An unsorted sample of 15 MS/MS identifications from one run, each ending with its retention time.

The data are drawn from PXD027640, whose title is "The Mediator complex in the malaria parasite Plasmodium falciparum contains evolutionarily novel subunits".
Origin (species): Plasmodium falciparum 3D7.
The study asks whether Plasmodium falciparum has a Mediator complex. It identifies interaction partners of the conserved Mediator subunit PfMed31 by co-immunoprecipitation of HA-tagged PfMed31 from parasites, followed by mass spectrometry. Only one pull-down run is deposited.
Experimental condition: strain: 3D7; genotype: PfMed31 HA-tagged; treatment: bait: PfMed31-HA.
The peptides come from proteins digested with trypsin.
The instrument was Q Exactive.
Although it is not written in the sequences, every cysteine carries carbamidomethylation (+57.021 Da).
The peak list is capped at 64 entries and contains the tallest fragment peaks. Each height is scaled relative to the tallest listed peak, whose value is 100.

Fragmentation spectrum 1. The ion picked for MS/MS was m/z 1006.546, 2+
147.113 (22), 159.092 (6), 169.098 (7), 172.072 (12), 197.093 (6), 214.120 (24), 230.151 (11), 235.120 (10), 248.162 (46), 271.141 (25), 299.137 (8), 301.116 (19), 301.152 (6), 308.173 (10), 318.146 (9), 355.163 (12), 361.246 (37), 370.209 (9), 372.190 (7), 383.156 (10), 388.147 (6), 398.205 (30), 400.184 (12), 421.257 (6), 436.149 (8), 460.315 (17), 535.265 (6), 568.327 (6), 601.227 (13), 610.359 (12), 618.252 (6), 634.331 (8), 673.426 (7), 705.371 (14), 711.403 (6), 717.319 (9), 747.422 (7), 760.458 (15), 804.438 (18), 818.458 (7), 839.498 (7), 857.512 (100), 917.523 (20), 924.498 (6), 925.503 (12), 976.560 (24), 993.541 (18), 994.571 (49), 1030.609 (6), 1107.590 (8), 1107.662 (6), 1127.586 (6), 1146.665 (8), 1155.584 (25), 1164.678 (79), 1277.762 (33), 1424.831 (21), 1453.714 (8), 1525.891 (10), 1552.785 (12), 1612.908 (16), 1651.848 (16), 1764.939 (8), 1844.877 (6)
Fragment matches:
147.113: y1
172.072: internal NG
197.093: b2-NH3
214.120: b2
230.151: y2-H2O
235.120: internal HP
248.162: y2
271.141: b3
299.137: internal PSN
301.116: internal NGE
301.152: internal SNV
308.173: internal GIH
361.246: y3
372.190: a4
383.156: b4-NH3
388.147: internal NGES
398.205: internal PSNV
400.184: b4
421.257: internal IGIH
460.315: y4
610.359: internal PSNVVL
673.426: y6
717.319: b7-H2O
760.458: y7
839.498: y8-H2O
857.512: y8
924.498: b18-H2O²⁺
976.560: y9-H2O
994.571: y9
1107.662: y10
1127.586: a11
1146.665: y11-H2O
1155.584: b11
1164.678: y11
1277.762: y12
1424.831: y13
1453.714: b14
1525.891: y14
1552.785: b15
1612.908: y15
1651.848: b16
1764.939: b17
Best candidate: VNGESTFIGIHPSNVVLTK (confidence 0.99)
Eluted at 32.0 min

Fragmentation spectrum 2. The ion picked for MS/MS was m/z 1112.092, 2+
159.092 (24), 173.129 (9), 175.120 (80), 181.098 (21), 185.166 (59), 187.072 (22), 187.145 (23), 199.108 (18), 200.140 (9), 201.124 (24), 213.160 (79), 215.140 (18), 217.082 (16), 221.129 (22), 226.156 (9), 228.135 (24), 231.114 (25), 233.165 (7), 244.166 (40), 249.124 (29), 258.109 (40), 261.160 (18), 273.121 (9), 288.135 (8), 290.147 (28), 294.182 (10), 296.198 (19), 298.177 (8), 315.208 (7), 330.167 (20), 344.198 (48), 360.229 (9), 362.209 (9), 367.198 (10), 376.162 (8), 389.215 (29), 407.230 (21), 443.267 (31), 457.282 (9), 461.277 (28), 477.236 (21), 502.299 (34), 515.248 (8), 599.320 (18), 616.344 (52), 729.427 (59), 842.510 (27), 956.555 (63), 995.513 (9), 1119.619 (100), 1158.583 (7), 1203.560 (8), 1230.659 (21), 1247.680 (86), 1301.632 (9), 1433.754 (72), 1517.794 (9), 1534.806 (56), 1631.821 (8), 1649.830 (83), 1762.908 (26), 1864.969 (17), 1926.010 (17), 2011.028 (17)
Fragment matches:
159.092: immonium W
175.120: y1
185.166: a2
187.145: internal TL-CO
200.140: internal NI-CO
213.160: b2
215.140: internal TL
217.082: internal DT
221.129: internal FT-CO
228.135: internal NI
231.114: internal FT-H2O
233.165: internal LF-CO
249.124: internal FT
261.160: internal LF
273.121: y2-NH3
288.135: internal TW
290.147: y2
330.167: internal TLD
344.198: internal LFT-H2O
360.229: b3
362.209: internal LFT
389.215: y3
443.267: b4-H2O
461.277: b4
477.236: internal FTLD
502.299: y4
599.320: y5-NH3
616.344: y5
729.427: y6
842.510: y7
956.555: y8
1119.619: y9
1230.659: y10-NH3
1247.680: y10
1433.754: y11
1534.806: y12
1631.821: y13-H2O
1649.830: y13
1762.908: y14
2011.028: y16
Best candidate: VLFTLDTWQYNILNLVDR (confidence 0.99)
Eluted at 51.7 min

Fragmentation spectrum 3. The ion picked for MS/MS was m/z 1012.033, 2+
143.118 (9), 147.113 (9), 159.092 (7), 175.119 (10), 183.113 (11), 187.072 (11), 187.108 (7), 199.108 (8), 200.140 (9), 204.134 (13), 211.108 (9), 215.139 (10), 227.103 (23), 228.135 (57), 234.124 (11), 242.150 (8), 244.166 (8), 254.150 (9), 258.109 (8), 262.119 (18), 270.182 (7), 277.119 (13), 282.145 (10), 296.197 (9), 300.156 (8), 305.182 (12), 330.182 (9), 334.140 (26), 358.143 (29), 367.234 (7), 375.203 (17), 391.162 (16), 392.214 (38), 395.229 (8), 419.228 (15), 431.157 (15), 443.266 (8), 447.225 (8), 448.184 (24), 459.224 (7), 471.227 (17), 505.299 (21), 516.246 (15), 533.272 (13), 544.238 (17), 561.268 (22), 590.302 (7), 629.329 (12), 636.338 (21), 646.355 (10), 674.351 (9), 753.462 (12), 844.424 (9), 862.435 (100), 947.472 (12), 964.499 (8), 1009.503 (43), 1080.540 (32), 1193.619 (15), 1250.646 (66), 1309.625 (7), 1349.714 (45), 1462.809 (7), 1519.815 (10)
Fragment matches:
147.113: y1
187.072: internal EG
187.108: y2-NH3
199.108: internal PE-CO
200.140: a2
204.134: y2
211.108: b2-NH3
227.103: internal PE
228.135: b2
234.124: internal NF-CO
242.150: internal GLA
262.119: internal NF
270.182: internal GIV
277.119: internal FE
282.145: internal EGI-H2O
300.156: internal EGI
305.182: y3
334.140: internal FEG
358.143: internal PEM
375.203: b3
391.162: internal NFE
392.214: y4
447.225: internal FEGI
448.184: internal NFEG
471.227: internal PEML
505.299: y5
533.272: a5
544.238: b5-NH3
561.268: b5
636.338: y6
646.355: a6
674.351: b6
844.424: y8-H2O
862.435: y8
1009.503: y9
1080.540: y10
1193.619: y11
1250.646: y12
1349.714: y13
1462.809: y14
1519.815: y15
Best candidate: INFEGIVGLAFPEMLSTGK (confidence 0.99)
Eluted at 51.0 min

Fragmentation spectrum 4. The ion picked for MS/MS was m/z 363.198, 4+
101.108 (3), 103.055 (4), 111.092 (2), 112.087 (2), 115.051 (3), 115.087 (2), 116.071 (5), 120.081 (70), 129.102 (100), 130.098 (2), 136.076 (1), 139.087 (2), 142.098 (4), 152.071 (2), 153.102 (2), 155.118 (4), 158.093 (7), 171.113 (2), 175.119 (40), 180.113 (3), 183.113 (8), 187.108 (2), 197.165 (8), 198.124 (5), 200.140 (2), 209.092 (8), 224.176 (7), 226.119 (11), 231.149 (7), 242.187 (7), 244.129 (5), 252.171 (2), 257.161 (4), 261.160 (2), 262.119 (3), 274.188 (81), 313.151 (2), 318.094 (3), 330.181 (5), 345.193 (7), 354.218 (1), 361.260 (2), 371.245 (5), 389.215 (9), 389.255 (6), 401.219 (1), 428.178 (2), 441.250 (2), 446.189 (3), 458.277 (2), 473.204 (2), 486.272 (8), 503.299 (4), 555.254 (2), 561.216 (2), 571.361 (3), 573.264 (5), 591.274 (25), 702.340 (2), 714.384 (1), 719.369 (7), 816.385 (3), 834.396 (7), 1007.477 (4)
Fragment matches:
101.108: a1
112.087: immonium R-NH3
120.081: immonium F
158.093: y1-NH3
175.119: y1
224.176: b2-H2O
242.187: b2
244.129: internal DK
257.161: y2-NH3
261.160: internal LF
262.119: internal FN
274.188: y2
318.094: internal SDD
361.260: a3
371.245: b3-H2O
389.215: y3
389.255: b3
446.189: internal DKSD
486.272: b4-NH3
503.299: b4
573.264: y5-H2O
591.274: y5
702.340: y6-NH3
714.384: b6-NH3
719.369: y6
816.385: y7-H2O
834.396: y7
Best candidate: KLFNLDKSDDVR (confidence 0.99)
Eluted at 14.5 min

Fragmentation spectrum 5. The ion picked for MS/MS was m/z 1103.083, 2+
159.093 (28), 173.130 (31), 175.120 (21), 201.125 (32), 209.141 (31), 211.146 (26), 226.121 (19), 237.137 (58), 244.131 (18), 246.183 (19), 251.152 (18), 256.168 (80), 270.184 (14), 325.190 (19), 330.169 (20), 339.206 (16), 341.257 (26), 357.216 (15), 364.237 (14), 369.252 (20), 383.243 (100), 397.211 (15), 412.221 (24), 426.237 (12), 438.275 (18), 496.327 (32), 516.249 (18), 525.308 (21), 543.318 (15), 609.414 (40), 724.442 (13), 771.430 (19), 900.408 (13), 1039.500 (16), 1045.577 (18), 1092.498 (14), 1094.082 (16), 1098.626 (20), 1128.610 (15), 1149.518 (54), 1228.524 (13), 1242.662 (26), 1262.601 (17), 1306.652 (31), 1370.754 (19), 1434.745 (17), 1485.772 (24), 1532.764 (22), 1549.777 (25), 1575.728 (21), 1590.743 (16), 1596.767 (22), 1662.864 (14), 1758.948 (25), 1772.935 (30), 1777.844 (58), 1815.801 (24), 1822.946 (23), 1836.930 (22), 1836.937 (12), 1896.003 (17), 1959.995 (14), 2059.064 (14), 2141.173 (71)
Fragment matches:
246.183: y2
256.168: b3
270.184: internal GVI
341.257: a4
357.216: internal IDK
364.237: internal IIH
369.252: b4
383.243: y3
438.275: b5-H2O
496.327: y4
525.308: b6-H2O
543.318: b6
609.414: y5
724.442: y6
771.430: b8
1045.577: y9
1094.082: prec-H2O²⁺
1128.610: y10-CH4SO
1242.662: y11-CH4SO
1306.652: y11
1370.754: y12-CH4SO
1434.745: y12
1485.772: y13-CH4SO
1532.764: y13-NH3
1549.777: y13
1596.767: b15
1662.864: y14
1758.948: b17-CH4SO
1772.935: y16-CH4SO
1822.946: b17
1836.930: y16
1896.003: b18-CH4SO
1959.995: b18
2059.064: b19
Best candidate: VGVISSIDKNM(+15.99)GTYDIIHVK (confidence 0.99)
Eluted at 30.8 min

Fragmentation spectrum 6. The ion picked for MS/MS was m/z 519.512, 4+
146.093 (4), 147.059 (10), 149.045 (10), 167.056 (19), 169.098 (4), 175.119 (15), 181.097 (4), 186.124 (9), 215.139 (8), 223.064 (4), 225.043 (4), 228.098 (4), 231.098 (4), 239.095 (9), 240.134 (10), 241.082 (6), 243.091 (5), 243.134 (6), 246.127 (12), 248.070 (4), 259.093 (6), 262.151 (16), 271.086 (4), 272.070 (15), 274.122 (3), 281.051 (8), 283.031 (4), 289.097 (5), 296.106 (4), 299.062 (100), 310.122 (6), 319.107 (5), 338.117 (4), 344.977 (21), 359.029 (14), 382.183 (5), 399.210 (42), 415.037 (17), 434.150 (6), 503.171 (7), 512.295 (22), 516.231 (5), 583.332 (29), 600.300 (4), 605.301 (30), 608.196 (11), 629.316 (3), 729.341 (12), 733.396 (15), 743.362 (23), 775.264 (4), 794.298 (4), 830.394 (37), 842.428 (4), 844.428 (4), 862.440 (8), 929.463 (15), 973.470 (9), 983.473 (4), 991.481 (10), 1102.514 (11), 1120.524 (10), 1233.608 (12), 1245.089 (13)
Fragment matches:
175.119: y1
186.124: a2
399.210: y3-H2O
516.231: internal KEEE
600.300: b5
605.301: y5
729.341: b6
733.396: y6
842.428: b7
844.428: y7-H2O
862.440: y7
973.470: y8-H2O
991.481: y8
1102.514: y9-H2O
1120.524: y9
1233.608: y10
Best candidate: NVKEEEILEEEKSTNQR (confidence 0.99)
Eluted at 12.6 min

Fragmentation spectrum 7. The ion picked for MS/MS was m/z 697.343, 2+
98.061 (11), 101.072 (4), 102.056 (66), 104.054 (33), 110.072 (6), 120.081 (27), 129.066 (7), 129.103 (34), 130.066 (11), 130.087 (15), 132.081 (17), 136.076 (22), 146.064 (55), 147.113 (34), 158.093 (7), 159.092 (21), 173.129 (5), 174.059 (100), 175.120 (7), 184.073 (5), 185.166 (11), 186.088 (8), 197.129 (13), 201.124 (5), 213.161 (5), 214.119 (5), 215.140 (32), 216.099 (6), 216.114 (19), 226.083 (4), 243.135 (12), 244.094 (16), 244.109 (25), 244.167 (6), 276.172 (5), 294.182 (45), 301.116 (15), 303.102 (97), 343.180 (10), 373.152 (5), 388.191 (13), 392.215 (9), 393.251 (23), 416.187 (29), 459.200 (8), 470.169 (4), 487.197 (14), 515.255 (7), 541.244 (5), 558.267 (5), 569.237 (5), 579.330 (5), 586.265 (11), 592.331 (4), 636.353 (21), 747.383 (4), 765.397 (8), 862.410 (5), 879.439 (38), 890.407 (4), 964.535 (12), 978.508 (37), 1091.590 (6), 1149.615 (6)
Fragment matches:
102.056: immonium E
104.054: immonium M
120.081: immonium F
129.103: y1-H2O
130.087: y1-NH3
146.064: a1
147.113: y1
159.092: immonium W
174.059: b1
185.166: internal IV-CO
213.161: internal IV
214.119: internal VN
215.140: internal EI-CO
216.099: internal NE-CO
216.114: internal GW-CO
226.083: internal NE-H2O
243.135: internal EI
244.094: internal NE
244.109: internal GW
276.172: y2-H2O
294.182: y2
301.116: internal NEG
303.102: b2
343.180: internal GWV
373.152: internal EGW
388.191: a3
393.251: y3
416.187: b3
487.197: internal NEGW
515.255: b4
579.330: y4
636.353: y5
747.383: y6-H2O
765.397: y6
862.410: y7-NH3
879.439: y7
978.508: y8
1091.590: y9
Best candidate: (+42.01)-MEIVNEGWVFK (confidence 0.99)
Eluted at 49.9 min

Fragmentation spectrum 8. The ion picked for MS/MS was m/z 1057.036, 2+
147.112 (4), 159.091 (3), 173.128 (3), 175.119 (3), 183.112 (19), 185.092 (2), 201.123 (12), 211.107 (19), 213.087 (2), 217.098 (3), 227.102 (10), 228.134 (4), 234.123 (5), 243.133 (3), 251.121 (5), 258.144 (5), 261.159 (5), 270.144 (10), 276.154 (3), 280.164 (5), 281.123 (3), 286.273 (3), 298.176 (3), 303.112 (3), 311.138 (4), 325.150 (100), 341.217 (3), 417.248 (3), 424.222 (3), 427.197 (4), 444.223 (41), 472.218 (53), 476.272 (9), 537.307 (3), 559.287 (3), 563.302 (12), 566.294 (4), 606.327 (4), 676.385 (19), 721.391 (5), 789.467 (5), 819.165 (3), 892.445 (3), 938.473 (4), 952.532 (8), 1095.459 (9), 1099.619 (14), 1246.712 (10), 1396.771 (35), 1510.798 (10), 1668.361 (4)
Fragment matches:
147.112: y1
173.128: internal SI-CO
183.112: a2
185.092: internal PS
201.123: internal SI
211.107: b2
243.133: internal LE
258.144: y2-H2O
261.159: internal IF
276.154: y2
280.164: internal PSI-H2O
298.176: internal PSI
311.138: internal FY
325.150: b3
424.222: internal IFY
444.223: a4
472.218: b4
476.272: y4
537.307: internal IFYL
563.302: y5
676.385: y6
721.391: internal PSIFYL
789.467: y7
952.532: y8
1396.771: y12
1510.798: y13
Best candidate: (-17.03)-QVNFMNPSIFYLLSSLEK (confidence 0.99)
Eluted at 52.8 min

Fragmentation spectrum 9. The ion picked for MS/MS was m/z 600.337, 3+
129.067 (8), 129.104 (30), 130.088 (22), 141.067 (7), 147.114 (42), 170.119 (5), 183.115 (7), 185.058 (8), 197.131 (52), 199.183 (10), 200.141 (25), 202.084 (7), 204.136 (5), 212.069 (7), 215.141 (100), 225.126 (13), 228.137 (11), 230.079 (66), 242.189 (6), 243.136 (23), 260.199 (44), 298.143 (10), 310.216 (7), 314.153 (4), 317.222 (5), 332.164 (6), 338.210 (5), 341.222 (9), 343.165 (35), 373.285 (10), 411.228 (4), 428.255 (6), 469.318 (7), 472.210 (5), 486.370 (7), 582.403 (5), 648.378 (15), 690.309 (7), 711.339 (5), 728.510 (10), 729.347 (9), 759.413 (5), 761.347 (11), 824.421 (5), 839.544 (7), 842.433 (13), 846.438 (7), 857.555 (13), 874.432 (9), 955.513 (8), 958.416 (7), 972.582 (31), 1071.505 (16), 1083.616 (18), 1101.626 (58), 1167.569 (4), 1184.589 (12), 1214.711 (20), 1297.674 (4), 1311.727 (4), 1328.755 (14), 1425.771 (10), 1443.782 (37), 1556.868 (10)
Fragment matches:
129.104: y1-H2O
130.088: y1-NH3
147.114: y1
200.141: internal NI-CO
202.084: internal DN-CO
215.141: a2
225.126: b2-H2O
228.137: internal NI
230.079: internal DN
242.189: y2-H2O
243.136: b2
260.199: y2
338.210: b3-H2O
341.222: internal NLI
343.165: internal IDN
373.285: y3
469.318: internal KNLI
472.210: internal DNIE
486.370: y4
728.510: y6
839.544: y7-H2O
857.555: y7
972.582: y8
1083.616: y9-H2O
1101.626: y9
1214.711: y10
1311.727: y11-NH3
1328.755: y11
1425.771: y12-H2O
1443.782: y12
1556.868: y13
Best candidate: ELIDNIEDEKNLIIK (confidence 0.90)
Eluted at 39.3 min

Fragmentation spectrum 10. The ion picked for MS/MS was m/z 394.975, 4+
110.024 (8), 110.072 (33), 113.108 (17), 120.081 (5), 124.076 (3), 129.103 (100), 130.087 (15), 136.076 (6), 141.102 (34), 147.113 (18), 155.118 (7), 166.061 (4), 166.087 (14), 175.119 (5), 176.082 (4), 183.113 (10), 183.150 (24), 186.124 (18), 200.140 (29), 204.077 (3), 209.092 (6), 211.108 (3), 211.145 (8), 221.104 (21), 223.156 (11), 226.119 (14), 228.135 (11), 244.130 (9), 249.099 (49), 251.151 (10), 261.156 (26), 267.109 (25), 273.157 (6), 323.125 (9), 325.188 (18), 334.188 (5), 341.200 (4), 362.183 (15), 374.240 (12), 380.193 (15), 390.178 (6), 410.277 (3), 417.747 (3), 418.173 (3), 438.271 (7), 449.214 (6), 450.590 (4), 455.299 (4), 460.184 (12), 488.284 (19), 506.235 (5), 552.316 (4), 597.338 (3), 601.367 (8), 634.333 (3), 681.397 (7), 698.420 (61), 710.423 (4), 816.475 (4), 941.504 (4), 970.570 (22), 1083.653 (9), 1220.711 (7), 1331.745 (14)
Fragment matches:
110.072: immonium H
129.103: y1-H2O
130.087: y1-NH3
147.113: y1
200.140: a2
211.108: b2-NH3
228.135: b2
244.130: y2-NH3
261.156: y2
273.157: internal SGK
325.188: internal PIN
341.200: y6-NH3²⁺
362.183: internal LEH-H2O
374.240: y3
380.193: internal LEH
438.271: internal PINI
450.590: y12³⁺
488.284: y4
552.316: internal PININ
601.367: y5
681.397: y6-NH3
698.420: y6
970.570: y9
1083.653: y10
1220.711: y11
1331.745: y12-H2O
Best candidate: NLEHISGKPININK (confidence 0.99)
Eluted at 11.9 min

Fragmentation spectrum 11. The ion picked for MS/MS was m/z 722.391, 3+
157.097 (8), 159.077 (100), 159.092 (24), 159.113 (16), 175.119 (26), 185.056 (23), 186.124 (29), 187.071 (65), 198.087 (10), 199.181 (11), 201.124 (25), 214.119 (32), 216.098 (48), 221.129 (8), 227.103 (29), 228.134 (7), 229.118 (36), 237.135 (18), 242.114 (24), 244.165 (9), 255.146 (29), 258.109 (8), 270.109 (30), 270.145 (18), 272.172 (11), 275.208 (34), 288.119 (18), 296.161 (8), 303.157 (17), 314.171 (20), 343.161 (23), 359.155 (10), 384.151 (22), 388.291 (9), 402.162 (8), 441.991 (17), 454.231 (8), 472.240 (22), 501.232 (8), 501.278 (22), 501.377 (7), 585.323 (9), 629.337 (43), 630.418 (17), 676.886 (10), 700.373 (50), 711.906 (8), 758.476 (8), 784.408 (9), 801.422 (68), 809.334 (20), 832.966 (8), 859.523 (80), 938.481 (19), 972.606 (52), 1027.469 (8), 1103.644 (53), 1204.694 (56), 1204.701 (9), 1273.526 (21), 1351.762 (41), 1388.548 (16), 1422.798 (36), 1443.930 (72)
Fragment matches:
159.077: a2
186.124: internal NV-CO
187.071: b2
198.087: internal TN-H2O
201.124: internal VE-CO
214.119: internal NV
216.098: internal TN
229.118: internal VE
258.109: internal QE
270.109: b3-H2O
275.208: y2
288.119: b3
296.161: internal ELA-H2O
314.171: internal ELA
343.161: internal NVE
359.155: internal TQE
384.151: b4-H2O
388.291: y3
402.162: b4
472.240: internal ITQE
501.232: b5
501.377: y4
630.418: y5
711.906: y12²⁺
758.476: y6
832.966: y14²⁺
859.523: y7
972.606: y8
1103.644: y9
1204.694: y10
1351.762: y11
1422.798: y12
Best candidate: DATNVELAFTMITQELIKK (confidence 0.99)
Eluted at 50.5 min

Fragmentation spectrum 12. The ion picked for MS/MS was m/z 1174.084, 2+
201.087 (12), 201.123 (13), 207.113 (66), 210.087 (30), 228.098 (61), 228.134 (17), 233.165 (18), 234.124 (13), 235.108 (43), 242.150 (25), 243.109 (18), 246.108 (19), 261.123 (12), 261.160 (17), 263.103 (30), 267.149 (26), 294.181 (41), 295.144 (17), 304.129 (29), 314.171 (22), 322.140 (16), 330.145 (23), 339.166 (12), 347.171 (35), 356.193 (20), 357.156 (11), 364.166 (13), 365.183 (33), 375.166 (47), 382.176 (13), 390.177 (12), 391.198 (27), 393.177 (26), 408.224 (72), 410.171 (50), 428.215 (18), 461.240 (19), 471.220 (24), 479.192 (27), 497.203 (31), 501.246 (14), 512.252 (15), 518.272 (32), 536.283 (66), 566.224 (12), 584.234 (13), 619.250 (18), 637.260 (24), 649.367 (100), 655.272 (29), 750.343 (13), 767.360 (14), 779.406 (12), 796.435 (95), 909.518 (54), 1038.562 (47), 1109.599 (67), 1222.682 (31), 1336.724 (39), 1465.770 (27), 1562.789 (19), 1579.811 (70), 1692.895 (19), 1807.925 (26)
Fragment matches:
201.087: internal AE
207.113: internal SF-CO
228.098: b3-H2O
228.134: internal IN
233.165: internal LF-CO
235.108: internal SF
242.150: internal LQ
243.109: internal QN
246.108: b3
261.160: internal LF
263.103: internal FD
267.149: internal FF-CO
294.181: y2
295.144: internal FF
304.129: internal SSF-H2O
314.171: internal LAE
322.140: internal SSF
356.193: internal LQN
364.166: internal SFF-H2O
365.183: a4
375.166: b4-H2O
382.176: internal SFF
390.177: internal QNF
391.198: y3-NH3
393.177: b4
408.224: y3
410.171: internal FFD
428.215: internal ENLA
461.240: internal AELF
471.220: internal INEN
497.203: internal SFFD
518.272: y4-H2O
536.283: y4
637.260: b6-H2O
649.367: y5
655.272: b6
750.343: b7-H2O
779.406: y6-NH3
796.435: y6
909.518: y7
1038.562: y8
1109.599: y9
1222.682: y10
1336.724: y11
1465.770: y12
1562.789: y13-NH3
1579.811: y13
1692.895: y14
1807.925: y15
Best candidate: ASSFFDINENLAELFLQNFK (confidence 0.99)
Eluted at 52.1 min

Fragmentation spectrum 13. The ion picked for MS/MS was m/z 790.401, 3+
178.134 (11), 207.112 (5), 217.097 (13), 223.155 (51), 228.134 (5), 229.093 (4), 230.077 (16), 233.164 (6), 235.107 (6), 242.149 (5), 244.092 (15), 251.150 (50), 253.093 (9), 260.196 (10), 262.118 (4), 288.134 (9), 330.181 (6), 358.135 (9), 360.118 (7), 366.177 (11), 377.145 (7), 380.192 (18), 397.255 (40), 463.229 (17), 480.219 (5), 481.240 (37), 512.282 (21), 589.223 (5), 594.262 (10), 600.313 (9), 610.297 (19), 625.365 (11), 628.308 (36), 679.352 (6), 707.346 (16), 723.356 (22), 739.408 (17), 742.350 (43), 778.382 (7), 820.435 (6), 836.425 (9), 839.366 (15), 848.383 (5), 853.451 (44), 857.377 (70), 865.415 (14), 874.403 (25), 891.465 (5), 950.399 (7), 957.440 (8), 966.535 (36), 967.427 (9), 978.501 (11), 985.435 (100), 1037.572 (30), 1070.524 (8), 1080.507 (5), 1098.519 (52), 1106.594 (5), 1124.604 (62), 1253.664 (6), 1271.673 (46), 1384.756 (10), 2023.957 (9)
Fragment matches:
207.112: internal FS-CO
217.097: internal FS-H2O
223.155: a2
228.134: internal LN
229.093: internal NN
230.077: internal ND
235.107: internal FS
242.149: internal QL
244.092: internal DQ
251.150: b2
253.093: internal DH
260.196: y2
262.118: internal FN
358.135: internal NDQ
366.177: internal LDH
377.145: internal FND
380.192: b3
397.255: y3
463.229: b4-H2O
480.219: internal NLDH
481.240: b4
512.282: y4
600.313: a5
610.297: b5-H2O
625.365: y5
628.308: b5
739.408: y6
742.350: b6
836.425: y7-NH3
839.366: b7-H2O
853.451: y7
857.377: b7
957.440: a8
966.535: y8
967.427: b8-H2O
985.435: b8
1037.572: y9
1070.524: a9
1080.507: b9-H2O
1098.519: b9
1106.594: y10-H2O
1124.604: y10
1253.664: y11-H2O
1271.673: y11
1384.756: y12
Best candidate: HIETFNDQLFSALNNLDHIK (confidence 0.99)
Eluted at 44.1 min

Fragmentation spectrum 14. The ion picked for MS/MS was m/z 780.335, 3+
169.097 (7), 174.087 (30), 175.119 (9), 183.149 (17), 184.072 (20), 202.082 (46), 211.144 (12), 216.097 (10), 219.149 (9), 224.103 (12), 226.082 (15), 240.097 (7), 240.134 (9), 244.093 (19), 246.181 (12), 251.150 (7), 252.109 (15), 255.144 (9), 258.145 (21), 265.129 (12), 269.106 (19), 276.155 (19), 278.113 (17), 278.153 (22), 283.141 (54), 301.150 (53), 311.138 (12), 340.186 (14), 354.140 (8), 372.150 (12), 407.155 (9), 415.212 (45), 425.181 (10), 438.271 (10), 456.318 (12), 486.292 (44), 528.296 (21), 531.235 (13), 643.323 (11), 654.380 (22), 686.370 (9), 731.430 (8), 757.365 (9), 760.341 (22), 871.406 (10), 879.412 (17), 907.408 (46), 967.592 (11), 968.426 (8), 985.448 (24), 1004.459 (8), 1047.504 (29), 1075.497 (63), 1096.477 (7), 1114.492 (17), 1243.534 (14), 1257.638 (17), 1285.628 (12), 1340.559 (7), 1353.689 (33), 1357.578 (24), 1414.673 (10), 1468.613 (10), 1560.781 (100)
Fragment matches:
174.087: a2
184.072: b2-H2O
202.082: b2
278.153: y2
283.141: b3-H2O
301.150: b3
354.140: internal NEQ-H2O
372.150: internal NEQ
407.155: internal YNE
415.212: y3
425.181: internal FYN
528.296: y4
643.323: y5
757.365: y6
871.406: y7
968.426: y8-NH3
985.448: y8
1096.477: b9
1114.492: y9
1243.534: y10
1340.559: y11-NH3
1357.578: y11
Best candidate: NSVFYNEQNEENNNDIHMK (confidence 0.99)
Eluted at 19.3 min

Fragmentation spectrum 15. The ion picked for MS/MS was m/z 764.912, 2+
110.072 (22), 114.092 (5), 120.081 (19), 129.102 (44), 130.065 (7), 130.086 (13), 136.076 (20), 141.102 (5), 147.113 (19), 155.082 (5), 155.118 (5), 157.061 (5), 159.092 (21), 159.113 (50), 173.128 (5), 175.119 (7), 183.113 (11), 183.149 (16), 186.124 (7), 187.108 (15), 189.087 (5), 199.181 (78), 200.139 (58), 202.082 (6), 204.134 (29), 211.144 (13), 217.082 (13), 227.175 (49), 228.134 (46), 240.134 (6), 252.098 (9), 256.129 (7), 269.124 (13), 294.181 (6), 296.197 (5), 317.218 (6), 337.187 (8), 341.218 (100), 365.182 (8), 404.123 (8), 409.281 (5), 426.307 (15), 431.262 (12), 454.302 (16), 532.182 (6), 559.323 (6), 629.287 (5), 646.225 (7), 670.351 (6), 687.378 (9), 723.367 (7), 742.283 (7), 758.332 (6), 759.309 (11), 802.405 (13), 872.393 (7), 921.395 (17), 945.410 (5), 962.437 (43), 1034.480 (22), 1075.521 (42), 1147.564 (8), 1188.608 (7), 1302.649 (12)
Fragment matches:
129.102: y1-H2O
130.086: y1-NH3
147.113: y1
186.124: y2-H2O
187.108: y2-NH3
199.181: a2
200.139: internal IN-CO
204.134: y2
227.175: b2
228.134: internal IN
317.218: y3
341.218: b3
404.123: internal CDQ
426.307: a4
431.262: y4
454.302: b4
532.182: internal CDQQ
559.323: y5
670.351: y6-NH3
687.378: y6
802.405: y7
945.410: y8-NH3
962.437: y8
1075.521: y9
1188.608: y10
1302.649: y11
Best candidate: LINIICDQQNIGK (confidence 0.99)
Eluted at 31.0 min